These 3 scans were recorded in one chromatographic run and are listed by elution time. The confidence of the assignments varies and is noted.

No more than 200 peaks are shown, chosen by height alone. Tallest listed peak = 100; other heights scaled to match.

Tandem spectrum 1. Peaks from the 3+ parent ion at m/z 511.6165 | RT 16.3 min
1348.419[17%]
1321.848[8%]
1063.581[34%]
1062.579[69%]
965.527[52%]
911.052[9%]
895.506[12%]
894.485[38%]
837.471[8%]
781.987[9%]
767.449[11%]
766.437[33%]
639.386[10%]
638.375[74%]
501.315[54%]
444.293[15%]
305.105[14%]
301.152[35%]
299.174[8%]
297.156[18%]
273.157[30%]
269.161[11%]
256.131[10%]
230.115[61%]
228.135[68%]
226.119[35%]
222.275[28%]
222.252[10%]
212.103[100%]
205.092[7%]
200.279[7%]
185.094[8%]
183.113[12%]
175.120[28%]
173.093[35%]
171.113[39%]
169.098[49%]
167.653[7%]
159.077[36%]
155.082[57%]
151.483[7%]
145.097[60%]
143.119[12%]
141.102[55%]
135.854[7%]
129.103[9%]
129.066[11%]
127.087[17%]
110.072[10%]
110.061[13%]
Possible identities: {"ATGAVAPAGAQHGGIVR": "high"}
Cleavages seen: 12 of 16 | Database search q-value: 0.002 | Protein: NADH:ubiquinone oxidoreductase-like 20kDa subunit domain-containing protein (SMACR_06123, A0A8S8ZYS9) | Position in protein: 43-59
Ions assigned: 175.120 is y1, 444.293 is y4, 501.315 is y5, 638.375 is y6, 766.437 is y7, 837.471 is y8, 894.485 is y9, 965.527 is y10, 1062.579 is y11, 173.093 is b2, 230.115 is b3, 301.152 is b4, 155.082 is b2-H2O, 212.103 is b3-H2O, 145.097 is a2, 273.157 is a4, 129.066 is GA internal, 141.102 is AP-CO internal, 143.119 is AV-CO internal, 159.077 is TG internal, 169.098 is AP internal, 171.113 is AV internal, 226.119 is PAG internal, 228.135 is GAV internal, 297.156 is APAG internal, 299.174 is GAVA internal, 110.072 is immonium H, 1063.581 is y11 13C

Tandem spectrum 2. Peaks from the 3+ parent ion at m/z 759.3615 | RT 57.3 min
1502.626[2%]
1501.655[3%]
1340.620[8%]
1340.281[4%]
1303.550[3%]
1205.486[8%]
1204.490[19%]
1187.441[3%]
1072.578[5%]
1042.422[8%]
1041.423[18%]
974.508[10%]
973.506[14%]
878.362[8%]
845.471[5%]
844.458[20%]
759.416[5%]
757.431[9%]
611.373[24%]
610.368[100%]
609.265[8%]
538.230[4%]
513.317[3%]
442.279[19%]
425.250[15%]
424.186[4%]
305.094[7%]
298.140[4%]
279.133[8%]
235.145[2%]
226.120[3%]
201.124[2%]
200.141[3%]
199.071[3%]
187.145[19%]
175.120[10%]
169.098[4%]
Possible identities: {"APPNDNPN[+0.9840]GYYVESFPAPGLR": "fairly high"}
Cleavages seen: 12 of 20 | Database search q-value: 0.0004 | Protein: Uncharacterized protein (SMACR_00524, A0A8S9A2V8) | Position in protein: 2-22
Ions assigned: 175.120 is y1, 442.279 is y4, 513.317 is y5, 610.368 is y6, 757.431 is y7, 844.458 is y8, 973.506 is y9, 1072.578 is y10, 169.098 is b2, 609.265 is b6, 878.362 is b9, 1041.423 is b10, 1204.490 is b11, 1303.550 is b12, 425.250 is y4-NH3, 1187.441 is b11-NH3, 1502.626 is b14-NH3, 226.120 is APG internal, 424.186 is PPND internal, 611.373 is y6 13C, 974.508 is y9 13C, 1042.422 is b10 13C, 1205.486 is b11 13C

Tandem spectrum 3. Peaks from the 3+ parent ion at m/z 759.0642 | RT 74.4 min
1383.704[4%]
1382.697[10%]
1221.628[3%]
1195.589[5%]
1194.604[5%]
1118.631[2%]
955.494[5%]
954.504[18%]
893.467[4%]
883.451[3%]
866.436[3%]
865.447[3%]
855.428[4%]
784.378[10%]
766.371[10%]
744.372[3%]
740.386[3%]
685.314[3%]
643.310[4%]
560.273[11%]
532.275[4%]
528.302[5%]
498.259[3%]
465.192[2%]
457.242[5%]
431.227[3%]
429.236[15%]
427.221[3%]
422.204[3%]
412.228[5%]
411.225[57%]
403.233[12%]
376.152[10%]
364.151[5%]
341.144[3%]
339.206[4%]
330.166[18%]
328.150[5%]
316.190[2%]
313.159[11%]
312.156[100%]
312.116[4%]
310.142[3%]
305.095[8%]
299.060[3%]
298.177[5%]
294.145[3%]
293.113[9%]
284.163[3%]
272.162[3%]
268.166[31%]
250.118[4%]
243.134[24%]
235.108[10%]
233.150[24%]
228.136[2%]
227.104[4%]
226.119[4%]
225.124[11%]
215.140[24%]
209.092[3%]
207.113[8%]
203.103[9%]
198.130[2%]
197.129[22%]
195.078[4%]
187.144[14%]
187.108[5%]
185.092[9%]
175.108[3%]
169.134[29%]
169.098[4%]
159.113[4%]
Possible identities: {"[+27.9949]-TISVVDNKPETVAPVAYETTI": "low"}
Ions assigned: 233.150 is y2, 893.467 is y8, 243.134 is b2, 330.166 is b3, 429.236 is b4, 528.302 is b5, 740.386 is b14++, 316.190 is y3-H2O, 865.447 is y16-H2O++, 225.124 is b2-H2O, 312.156 is b3-H2O, 411.225 is b4-H2O, 1194.604 is b11-H2O, 1195.589 is b11-NH3, 215.140 is a2, 159.113 is SV-CO internal, 169.098 is AP internal, 169.134 is PV-CO internal, 175.108 is TT-CO internal, 185.092 is TT-H2O internal, 187.108 is SV internal, 197.129 is PV internal, 203.103 is TT internal, 207.113 is AY-CO internal, 209.092 is PE-H2O internal, 227.104 is PE internal, 235.108 is AY internal, 268.166 is VAP internal, 272.162 is TVA internal, 293.113 is YE internal, 310.142 is PET-H2O internal, 328.150 is PET internal, 364.151 is AYE internal, 427.221 is PETV internal, 431.227 is PVAY internal, 457.242 is VDNK internal, 498.259 is PETVA internal, 560.273 is PVAYE internal, 198.130 is PV internal 13C, 313.159 is b3-H2O 13C, 412.228 is b4-H2O 13C

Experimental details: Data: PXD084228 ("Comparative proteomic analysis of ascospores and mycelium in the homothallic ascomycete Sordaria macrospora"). Sample source (organism): Sordaria macrospora. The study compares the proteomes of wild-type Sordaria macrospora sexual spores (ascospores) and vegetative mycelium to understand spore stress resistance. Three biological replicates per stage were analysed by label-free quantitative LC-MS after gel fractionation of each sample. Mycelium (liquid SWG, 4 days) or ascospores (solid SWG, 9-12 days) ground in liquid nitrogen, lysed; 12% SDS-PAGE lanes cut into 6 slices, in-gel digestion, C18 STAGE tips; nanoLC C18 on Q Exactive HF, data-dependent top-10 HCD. Sample details: genotype: wild type; medium: SWG medium. Protease: trypsin. MS2 spectra: HCD, acquired on Q Exactive HF.